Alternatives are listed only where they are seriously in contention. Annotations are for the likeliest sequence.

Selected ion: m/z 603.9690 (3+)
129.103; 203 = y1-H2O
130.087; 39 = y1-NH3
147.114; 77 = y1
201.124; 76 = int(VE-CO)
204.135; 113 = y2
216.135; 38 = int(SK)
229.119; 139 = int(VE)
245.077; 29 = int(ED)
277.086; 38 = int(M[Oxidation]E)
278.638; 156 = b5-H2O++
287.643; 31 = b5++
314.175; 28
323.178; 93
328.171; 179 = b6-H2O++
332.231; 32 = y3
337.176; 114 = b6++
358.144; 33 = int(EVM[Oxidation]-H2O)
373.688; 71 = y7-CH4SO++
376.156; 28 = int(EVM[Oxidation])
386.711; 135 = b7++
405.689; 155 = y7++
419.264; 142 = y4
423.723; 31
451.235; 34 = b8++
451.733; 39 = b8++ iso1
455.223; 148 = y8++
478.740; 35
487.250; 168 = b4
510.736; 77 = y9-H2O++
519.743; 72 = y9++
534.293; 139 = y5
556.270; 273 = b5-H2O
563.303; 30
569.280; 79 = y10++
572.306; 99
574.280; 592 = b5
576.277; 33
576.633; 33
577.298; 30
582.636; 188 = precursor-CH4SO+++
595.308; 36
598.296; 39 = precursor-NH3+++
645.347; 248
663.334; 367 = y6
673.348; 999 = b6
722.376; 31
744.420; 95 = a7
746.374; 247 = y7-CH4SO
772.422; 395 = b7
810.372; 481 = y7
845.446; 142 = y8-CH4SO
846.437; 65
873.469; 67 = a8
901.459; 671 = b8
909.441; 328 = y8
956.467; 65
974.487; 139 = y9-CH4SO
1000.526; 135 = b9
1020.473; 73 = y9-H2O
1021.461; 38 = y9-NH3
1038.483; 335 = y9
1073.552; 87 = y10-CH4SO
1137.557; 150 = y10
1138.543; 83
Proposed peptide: RMAQSVVEVM[Oxidation]EDSKGK
ID confidence: 99%
Also possible: none
Elemental formula: C73H128N22O27S2
Calculated mass: 1808.8761 Da
Error: +5.0 ppm
Source protein: V-type proton ATPase subunit C 2 (ATP6V1C2, Q8NEY4)
Residues: 70-85
Species: Homo sapiens
Order not shown by the fragments: R1-Q4

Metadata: Organism: Homo sapiens. The digestion used trypsin. Peptide fragmentation: HCD.